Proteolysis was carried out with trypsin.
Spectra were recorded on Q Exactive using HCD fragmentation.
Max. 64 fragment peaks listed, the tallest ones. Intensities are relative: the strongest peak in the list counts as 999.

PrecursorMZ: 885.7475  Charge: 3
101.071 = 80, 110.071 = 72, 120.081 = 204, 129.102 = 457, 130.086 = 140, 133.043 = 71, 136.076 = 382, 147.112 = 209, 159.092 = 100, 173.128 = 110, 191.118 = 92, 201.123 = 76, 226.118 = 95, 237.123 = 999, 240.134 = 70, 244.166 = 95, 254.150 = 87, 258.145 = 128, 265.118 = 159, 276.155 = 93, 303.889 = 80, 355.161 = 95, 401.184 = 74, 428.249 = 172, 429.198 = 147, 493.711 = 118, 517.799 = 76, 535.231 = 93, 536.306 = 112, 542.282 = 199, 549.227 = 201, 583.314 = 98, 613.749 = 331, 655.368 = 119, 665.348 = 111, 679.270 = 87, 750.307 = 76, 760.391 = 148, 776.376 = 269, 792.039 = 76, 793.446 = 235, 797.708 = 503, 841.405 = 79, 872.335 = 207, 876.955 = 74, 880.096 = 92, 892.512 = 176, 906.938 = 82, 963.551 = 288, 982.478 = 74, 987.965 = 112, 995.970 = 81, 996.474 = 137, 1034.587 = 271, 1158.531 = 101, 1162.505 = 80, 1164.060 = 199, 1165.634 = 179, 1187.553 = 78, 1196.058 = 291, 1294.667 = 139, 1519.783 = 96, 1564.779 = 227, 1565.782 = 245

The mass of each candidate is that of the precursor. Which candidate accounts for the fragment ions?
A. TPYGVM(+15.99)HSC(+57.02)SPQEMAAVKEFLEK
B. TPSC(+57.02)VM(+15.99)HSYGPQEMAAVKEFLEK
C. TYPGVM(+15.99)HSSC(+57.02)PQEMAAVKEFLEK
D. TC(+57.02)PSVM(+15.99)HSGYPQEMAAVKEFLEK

C fits best. Count of matched b and y ions: 15 for A, 15 for B, 17 for C and 15 for D.

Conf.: 0.99
Identified fragments: 147.112 = y1, 276.155 = y2, 536.306 = y4, 665.348 = y5, 793.446 = y6, 892.512 = y7, 963.551 = y8, 1034.587 = y9, 517.799 = y9++, 1165.634 = y10, 583.314 = y10++, 1294.667 = y11, 1519.783 = y13, 760.391 = y13++, 995.970 = y17++, 1196.058 = y21++, 797.708 = y21+++, 265.118 = b2, 129.102 = y1-H2O, 130.086 = y1-NH3, 258.145 = y2-H2O, 1164.060 = y21-CH4SO++, 1187.553 = y21-NH3++, 401.184 = b4-H2O, 237.123 = a2, 226.118 = int. PQ, 254.150 = int. PGV, 355.161 = int. PQE, 428.249 = int. AVKE, 101.071 = Q immonium, 110.071 = H immonium, 120.081 = F immonium, 133.043 = C(cam) immonium, 136.076 = Y immonium, 996.474 = y17++ isotope